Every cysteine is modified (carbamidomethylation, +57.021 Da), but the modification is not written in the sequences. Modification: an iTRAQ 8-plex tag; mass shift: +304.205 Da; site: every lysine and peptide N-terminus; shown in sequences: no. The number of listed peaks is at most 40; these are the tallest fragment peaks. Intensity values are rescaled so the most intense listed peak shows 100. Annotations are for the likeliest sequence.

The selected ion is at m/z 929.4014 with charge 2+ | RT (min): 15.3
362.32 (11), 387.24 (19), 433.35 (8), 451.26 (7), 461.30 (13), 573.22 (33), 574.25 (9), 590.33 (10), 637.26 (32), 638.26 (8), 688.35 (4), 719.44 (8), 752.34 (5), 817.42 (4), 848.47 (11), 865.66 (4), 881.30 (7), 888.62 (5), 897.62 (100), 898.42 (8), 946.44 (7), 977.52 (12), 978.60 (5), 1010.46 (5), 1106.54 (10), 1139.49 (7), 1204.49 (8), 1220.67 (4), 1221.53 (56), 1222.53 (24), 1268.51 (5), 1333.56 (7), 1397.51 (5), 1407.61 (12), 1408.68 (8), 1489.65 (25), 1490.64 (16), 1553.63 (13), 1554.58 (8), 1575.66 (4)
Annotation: 451.26 y3 +M(+15.99)RE | 637.26 y5 +GE | 752.34 y6 +D | 881.30 y7 +E | 1010.46 y8 +E | 1139.49 y9 +E | 1268.51 y10 +E | 1397.51 y11 +E | 362.32 b1 +G | 461.30 b2 +V | 590.33 b3 +E | 719.44 b4 +E | 848.47 b5 +E | 977.52 b6 +E | 1106.54 b7 +E | 1221.53 b8 +D | 1407.61 b10 +GE | 1204.49 b8-NH3 | 433.35 a2 | 638.26 y5 iso1 | 978.60 b6 iso1 | 1222.53 b8 iso1 | 1408.68 b10 iso1
Rank 1: GVEEEEEDGEM(+15.99)RE
P(correct): 0.99
Share of listed intensity explained: 51%
Bond coverage: 9 of 12
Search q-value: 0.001
From protein: Small nuclear ribonucleoprotein F (Snrpf, A6IFZ1)
Residues: 74-86
Precursor neutral mass: 1856.788 Da

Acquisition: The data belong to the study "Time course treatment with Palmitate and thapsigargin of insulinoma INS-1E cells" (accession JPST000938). The sample material stems from Rattus rattus. Sample details: material: INS-1E insulinoma cells; strain: INS-1E. The enzyme used for digestion was trypsin. The fragmentation method was CID, and the measurements were made on LTQ Orbitrap Velos. The fragment scans are low resolution (about ±0.5 m/z).